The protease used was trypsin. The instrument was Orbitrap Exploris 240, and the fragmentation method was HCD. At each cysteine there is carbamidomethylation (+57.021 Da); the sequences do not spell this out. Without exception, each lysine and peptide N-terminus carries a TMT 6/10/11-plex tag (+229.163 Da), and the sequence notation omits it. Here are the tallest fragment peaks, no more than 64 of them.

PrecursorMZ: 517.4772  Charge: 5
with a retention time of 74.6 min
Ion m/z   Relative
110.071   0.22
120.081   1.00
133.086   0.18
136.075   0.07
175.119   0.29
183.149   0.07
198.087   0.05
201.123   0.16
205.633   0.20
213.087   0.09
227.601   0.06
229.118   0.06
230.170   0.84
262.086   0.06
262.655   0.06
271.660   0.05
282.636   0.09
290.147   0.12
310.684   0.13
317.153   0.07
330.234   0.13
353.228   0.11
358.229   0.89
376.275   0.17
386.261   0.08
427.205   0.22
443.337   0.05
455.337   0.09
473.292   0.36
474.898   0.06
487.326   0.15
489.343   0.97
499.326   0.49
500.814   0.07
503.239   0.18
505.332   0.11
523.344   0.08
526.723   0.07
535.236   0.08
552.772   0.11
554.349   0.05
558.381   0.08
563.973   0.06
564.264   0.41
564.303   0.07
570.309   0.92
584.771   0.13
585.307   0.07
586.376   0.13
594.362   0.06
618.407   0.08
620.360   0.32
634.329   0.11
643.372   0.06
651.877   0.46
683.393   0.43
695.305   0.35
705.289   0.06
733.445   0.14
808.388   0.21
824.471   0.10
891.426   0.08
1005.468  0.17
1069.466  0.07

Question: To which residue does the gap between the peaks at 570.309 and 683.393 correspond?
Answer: Taking the difference yields 113.084, in agreement with leucine or isoleucine (L/I), residue mass 113.084.

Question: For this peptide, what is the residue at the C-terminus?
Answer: Arginine, R.

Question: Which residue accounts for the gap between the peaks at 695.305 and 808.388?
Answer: Spacing 113.083 -> leucine or isoleucine (L/I), residue mass 113.084.

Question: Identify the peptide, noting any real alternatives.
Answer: QPDLFKDIVNM[+15.9949]LMHHDR
Chance of being right: 99%
Next best: nothing close

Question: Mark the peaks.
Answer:
ion	m/z
immonium H	110.071
immonium F	120.081
y1	175.119
internal DL-CO	201.123
internal PD	213.087
internal DL	229.118
intact tag	230.170
internal NM[+15.9949]	262.086
y4^2	282.636
y2	290.147
a1	330.234
b1	358.229
y3	427.205
internal KD	473.292
y8-CH4SO^2	503.239
internal FK	505.332
y8-NH3^2	526.723
y8^2	535.236
y9-CH4SO^2	552.772
y4	564.264
b3	570.309
y9^2	584.771
y12^3	585.307
internal KDI	586.376
b6^2	594.362
internal FKD	620.360
y13^3	634.329
b7^2	651.877
b4	683.393
y5	695.305
internal DLFK	733.445
y6	808.388
y7-CH4SO	891.426
y8-CH4SO	1005.468
y8	1069.466

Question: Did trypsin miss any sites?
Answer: 1, C-terminal to K6.